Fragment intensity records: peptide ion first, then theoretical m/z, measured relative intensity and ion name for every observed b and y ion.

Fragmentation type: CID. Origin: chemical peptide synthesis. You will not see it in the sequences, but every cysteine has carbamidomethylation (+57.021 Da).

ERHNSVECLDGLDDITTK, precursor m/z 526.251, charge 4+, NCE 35
<pre>
{175.108, 1} = y3(2+),
{212.109, 1} = b3(2+),
{248.160, 2} = y2,
{269.130, 1} = b4(2+),
{286.151, 1} = b2,
{289.163, 2} = y5(2+),
{338.147, 2} = b8(3+),
{346.677, 13} = y6(2+),
{349.208, 10} = y3,
{362.180, 1} = b6(2+),
{375.842, 3} = b9(3+),
{403.219, 4} = y7(2+),
{414.184, 12} = b10(3+),
{423.210, 2} = b3,
{426.702, 2} = b7(2+),
{431.729, 10} = y8(2+),
{433.191, 9} = b11(3+),
{462.292, 14} = y4,
{470.886, 31} = b12(3+),
{489.243, 8} = y9(2+),
{506.717, 11} = b8(2+),
{509.228, 14} = b13(3+),
{537.253, 1} = b4,
{545.785, 1} = y10(2+),
{547.570, 3} = b14(3+),
{563.259, 15} = b9(2+),
{577.319, 19} = y5,
{585.265, 3} = b15(3+),
{606.284, 1} = y16(3+),
{618.948, 5} = b16(3+),
{620.772, 19} = b10(2+),
{625.800, 4} = y11(2+),
{649.283, 52} = b11(2+),
{652.630, 4} = b17(3+),
{658.318, 3} = y17(3+),
{690.322, 3} = y12(2+),
{692.346, 100} = y6,
{705.825, 9} = b12(2+),
{739.856, 1} = y13(2+),
{763.339, 1} = b13(2+),
{783.372, 1} = y14(2+),
{805.430, 2} = y7,
{820.852, 4} = b14(2+),
{852.396, 1} = b7,
{862.452, 6} = y8,
{877.394, 1} = b15(2+),
{927.918, 1} = b16(2+),
{977.479, 2} = y9,
{978.442, 1} = b17(2+),
{1125.511, 1} = b9
</pre>

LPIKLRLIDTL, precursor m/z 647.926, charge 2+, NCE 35
<pre>
{211.144, 7} = b2,
{233.150, 4} = y2,
{283.207, 1} = b5(2+),
{324.228, 6} = b3,
{348.177, 2} = y3,
{361.258, 1} = b6(2+),
{417.800, 16} = b7(2+),
{422.269, 1} = y7(2+),
{452.323, 8} = b4,
{461.261, 2} = y4,
{474.342, 26} = b8(2+),
{486.316, 7} = y8(2+),
{531.855, 70} = b9(2+),
{542.858, 11} = y9(2+),
{565.407, 5} = b5,
{574.345, 5} = y5,
{582.379, 45} = b10(2+),
{591.384, 100} = y10(2+),
{721.508, 8} = b6,
{730.446, 16} = y6,
{834.592, 10} = b7,
{843.530, 34} = y7,
{947.676, 13} = b8,
{971.625, 28} = y8,
{1062.703, 7} = b9,
{1084.709, 14} = y9,
{1163.751, 1} = b10,
{1181.762, 3} = y10
</pre>

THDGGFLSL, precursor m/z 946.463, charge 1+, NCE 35
<pre>
{332.218, 1} = y3,
{354.141, 5} = b3,
{411.162, 1} = b4,
{468.184, 5} = b5,
{479.286, 1} = y4,
{536.308, 1} = y5,
{593.329, 2} = y6,
{615.252, 37} = b6,
{708.356, 7} = y7,
{728.336, 100} = b7,
{815.368, 64} = b8,
{845.415, 5} = y8
</pre>

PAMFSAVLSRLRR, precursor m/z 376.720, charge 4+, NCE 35
<pre>
{166.114, 1} = y2(2+),
{169.097, 10} = b2,
{175.119, 16} = y1,
{200.807, 1} = y4(3+),
{222.656, 1} = y3(2+),
{229.817, 1} = y5(3+),
{267.512, 12} = y6(3+),
{300.535, 47} = y7(3+),
{300.706, 47} = y4(2+),
{324.214, 20} = y8(3+),
{331.220, 2} = y2,
{344.222, 16} = y5(2+),
{353.224, 14} = y9(3+),
{400.764, 82} = y6(2+),
{402.247, 28} = y10(3+),
{443.920, 10} = b12(3+),
{444.304, 10} = y3,
{445.927, 91} = y11(3+),
{447.206, 9} = b4,
{450.299, 97} = y7(2+),
{469.606, 100} = y12(3+),
{485.817, 47} = y8(2+),
{529.333, 37} = y9(2+),
{534.238, 9} = b5,
{587.326, 9} = b11(2+),
{600.405, 1} = y4,
{602.867, 45} = y10(2+),
{605.275, 13} = b6,
{665.377, 1} = b12(2+),
{668.388, 3} = y11(2+),
{687.437, 1} = y5,
{704.344, 2} = b7
</pre>

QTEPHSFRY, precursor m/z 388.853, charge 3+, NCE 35
<pre>
{182.081, 1} = y1,
{230.114, 5} = b2,
{243.129, 1} = y3(2+),
{297.138, 3} = b5(2+),
{338.182, 1} = y2,
{340.654, 1} = b6(2+),
{355.174, 3} = y5(2+),
{359.156, 6} = b3,
{403.701, 100} = y6(2+),
{414.188, 1} = b7(2+),
{456.209, 1} = b4,
{468.222, 11} = y7(2+),
{485.251, 1} = y3,
{492.238, 2} = b8(2+),
{518.746, 2} = y8(2+),
{572.283, 6} = y4,
{709.342, 1} = y5,
{806.394, 1} = y6
</pre>

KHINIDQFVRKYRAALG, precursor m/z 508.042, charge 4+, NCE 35
<pre>
{165.101, 1} = b4(3+),
{189.123, 3} = y2,
{190.126, 1} = b3(2+),
{241.138, 1} = b6(3+),
{244.153, 2} = y5(2+),
{247.148, 3} = b4(2+),
{260.157, 1} = y7(3+),
{260.160, 1} = y3,
{266.161, 3} = b2,
{283.824, 2} = b7(3+),
{303.690, 5} = b5(2+),
{312.191, 1} = y8(3+),
{331.198, 1} = y4,
{345.214, 2} = y9(3+),
{361.203, 33} = b6(2+),
{365.870, 2} = b9(3+),
{379.245, 9} = b3,
{389.732, 2} = y7(2+),
{394.237, 8} = y10(3+),
{425.233, 8} = b7(2+),
{436.923, 31} = y11(3+),
{460.602, 3} = b11(3+),
{475.265, 21} = y12(3+),
{487.299, 6} = y5,
{493.288, 17} = b4,
{498.767, 20} = b8(2+),
{512.960, 1} = y13(3+),
{517.317, 27} = y9(2+),
{548.301, 2} = b9(2+),
{550.974, 16} = y14(3+),
{588.669, 28} = y15(3+),
{590.669, 51} = b14(3+),
{590.851, 51} = y10(2+),
{606.372, 7} = b5,
{614.348, 12} = b15(3+),
{626.352, 3} = b10(2+),
{650.362, 6} = y6,
{652.043, 28} = b16(3+),
{654.880, 67} = y11(2+),
{690.399, 3} = b11(2+),
{712.394, 100} = y12(2+),
{721.399, 9} = b6,
{768.936, 21} = y13(2+),
{778.457, 2} = y7,
{825.957, 28} = y14(2+),
{849.458, 2} = b7,
{882.499, 3} = y15(2+),
{885.500, 1} = b14(2+),
{934.558, 1} = y8,
{977.560, 1} = b16(2+),
{996.526, 1} = b8,
{1180.695, 1} = y10,
{1251.696, 1} = b10,
{1308.754, 1} = y11
</pre>

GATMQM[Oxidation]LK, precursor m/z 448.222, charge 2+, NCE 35
<pre>
{129.066, 5} = b2,
{147.113, 11} = y1,
{230.114, 10} = b3,
{260.197, 8} = y2,
{268.149, 4} = y4(2+),
{361.154, 13} = b4,
{384.193, 100} = y6(2+),
{407.232, 18} = y3,
{419.712, 52} = y7(2+),
{489.213, 6} = b5,
{535.291, 24} = y4,
{636.248, 5} = b6,
{666.331, 14} = y5,
{749.332, 30} = b7,
{767.379, 31} = y6,
{838.416, 1} = y7
</pre>

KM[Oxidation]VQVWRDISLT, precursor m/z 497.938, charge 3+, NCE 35
<pre>
{188.107, 1} = b3(2+),
{233.150, 11} = y2,
{252.136, 2} = b4(2+),
{276.138, 3} = b2,
{320.182, 12} = y3,
{375.206, 7} = b3,
{394.710, 3} = b6(2+),
{433.266, 4} = y4,
{445.740, 6} = y7(2+),
{472.760, 14} = b7(2+),
{503.265, 5} = b4,
{548.293, 6} = y5,
{559.304, 2} = y9(2+),
{586.816, 100} = b9(2+),
{602.333, 9} = b5,
{608.838, 4} = y10(2+),
{630.332, 97} = b10(2+),
{682.356, 14} = y11(2+),
{704.394, 6} = y6,
{788.412, 1} = b6,
{890.473, 3} = y7,
{944.513, 1} = b7,
{989.541, 1} = y8,
{1059.540, 1} = b8,
{1117.600, 1} = y9
</pre>

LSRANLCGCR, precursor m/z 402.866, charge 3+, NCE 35
<pre>
{168.078, 1} = y2(2+),
{175.119, 3} = y1,
{179.116, 1} = b3(2+),
{196.589, 1} = y3(2+),
{201.123, 3} = b2,
{271.656, 3} = b5(2+),
{276.604, 29} = y4(2+),
{328.198, 24} = b6(2+),
{333.147, 20} = y5(2+),
{335.150, 5} = y2,
{357.224, 2} = b3,
{392.171, 100} = y3,
{408.213, 1} = b7(2+),
{425.687, 2} = y7(2+),
{428.262, 3} = b4,
{436.724, 1} = b8(2+),
{503.737, 19} = y8(2+),
{542.305, 27} = b5,
{547.253, 50} = y9(2+),
{552.202, 69} = y4,
{655.389, 17} = b6,
{665.286, 3} = y5,
{779.329, 1} = y6,
{815.419, 1} = b7,
{850.366, 1} = y7
</pre>